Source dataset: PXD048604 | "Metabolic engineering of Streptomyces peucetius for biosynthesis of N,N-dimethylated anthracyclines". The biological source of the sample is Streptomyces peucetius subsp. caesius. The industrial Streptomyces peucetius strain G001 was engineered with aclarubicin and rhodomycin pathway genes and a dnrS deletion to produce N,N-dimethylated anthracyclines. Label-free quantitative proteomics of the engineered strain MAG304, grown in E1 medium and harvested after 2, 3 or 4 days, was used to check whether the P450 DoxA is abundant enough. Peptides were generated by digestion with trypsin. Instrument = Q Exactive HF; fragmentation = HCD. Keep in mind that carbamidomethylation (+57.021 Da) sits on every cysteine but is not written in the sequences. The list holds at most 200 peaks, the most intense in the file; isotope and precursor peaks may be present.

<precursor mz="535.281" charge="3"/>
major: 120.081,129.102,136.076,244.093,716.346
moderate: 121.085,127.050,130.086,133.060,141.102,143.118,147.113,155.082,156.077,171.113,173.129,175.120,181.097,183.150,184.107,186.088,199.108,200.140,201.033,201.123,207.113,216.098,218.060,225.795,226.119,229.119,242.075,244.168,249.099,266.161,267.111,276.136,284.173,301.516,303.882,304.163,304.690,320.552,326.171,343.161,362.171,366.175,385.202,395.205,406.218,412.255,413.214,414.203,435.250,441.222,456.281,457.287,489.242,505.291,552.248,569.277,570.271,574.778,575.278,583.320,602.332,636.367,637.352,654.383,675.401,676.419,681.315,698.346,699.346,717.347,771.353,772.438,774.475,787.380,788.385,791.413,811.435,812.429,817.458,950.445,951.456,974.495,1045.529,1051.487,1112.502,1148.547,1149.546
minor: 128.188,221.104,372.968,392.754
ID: KVDLPTYAFQHER (prob. 0.99)
Molecular formula: C73H110N20O21
Calculated monoisotopic mass: 1602.8154 Da
Cleavages seen: 9 of 12
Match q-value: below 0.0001
Annotated peaks:
136.08,Y immonium
120.08,F immonium
716.35,y5
698.35,y5-H2O
787.38,y6
175.12,y1
950.45,y7
201.12,int. DL-CO
569.28,y4
441.22,y3
1051.49,y8
788.39,y6+i
1148.55,y9
717.35,y5+i
574.78,y9^2
456.28,b4
636.37,b6-H2O
199.11,int. PT
171.11,int. PT-CO
552.25,y4-NH3
654.38,b6
575.28,y9^2+i
181.10,int. PT-H2O
326.17,b3-NH3
304.16,y2
276.14,y4-H2O^2
951.46,y7+i
817.46,b7
249.10,int. HE-H2O
699.35,y5-H2O+i
267.11,int. HE
1149.55,y9+i
229.12,int. DL
637.35,b6-NH3
121.09,F immonium+i
457.29,b4+i
362.17,int. PTY
Further peaks fit a co-eluting peptide: GCDQVAYLDAVEHK, charge 3, m/z 535.59; its peaks: y1 147.11, b2 218.06, y2 284.17, y3 413.21, y5 583.32, y7 811.44, y8 974.50, y9 1045.53